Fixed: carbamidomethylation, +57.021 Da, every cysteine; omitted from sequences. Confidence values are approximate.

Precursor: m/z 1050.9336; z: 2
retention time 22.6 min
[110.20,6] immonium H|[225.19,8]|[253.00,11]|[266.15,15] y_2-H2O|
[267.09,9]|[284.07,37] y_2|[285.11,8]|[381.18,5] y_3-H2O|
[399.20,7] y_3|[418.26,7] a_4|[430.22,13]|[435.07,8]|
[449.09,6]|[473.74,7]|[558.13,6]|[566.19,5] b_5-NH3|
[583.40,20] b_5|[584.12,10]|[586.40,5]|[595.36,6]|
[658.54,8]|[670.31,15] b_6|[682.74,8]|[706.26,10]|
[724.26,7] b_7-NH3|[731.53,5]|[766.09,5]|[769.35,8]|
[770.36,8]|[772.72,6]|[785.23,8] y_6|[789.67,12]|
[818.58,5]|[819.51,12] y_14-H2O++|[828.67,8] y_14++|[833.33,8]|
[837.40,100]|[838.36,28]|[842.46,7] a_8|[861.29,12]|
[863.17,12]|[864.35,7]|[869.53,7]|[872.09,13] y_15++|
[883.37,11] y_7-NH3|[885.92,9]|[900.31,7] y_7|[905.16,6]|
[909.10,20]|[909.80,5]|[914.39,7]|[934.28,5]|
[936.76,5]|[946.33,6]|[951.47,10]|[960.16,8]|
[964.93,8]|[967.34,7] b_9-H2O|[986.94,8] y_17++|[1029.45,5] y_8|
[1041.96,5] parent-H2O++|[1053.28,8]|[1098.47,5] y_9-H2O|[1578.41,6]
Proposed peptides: {"KDDSHSAEDSEDEKEDHK": "99%"}
Modified residues: none
Formula: C82H125N25O40
Calculated mass: 2099.8516 Da
Mass error: +0.5 ppm
Matched intensity: 33%
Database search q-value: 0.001
Residues the ladder does not order: A7-S10, E13-E15, H17-K18

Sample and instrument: The enzyme used for digestion was trypsin. Note that fragmentation was by HCD. Expect fragment mass errors of up to 0.5 m/z.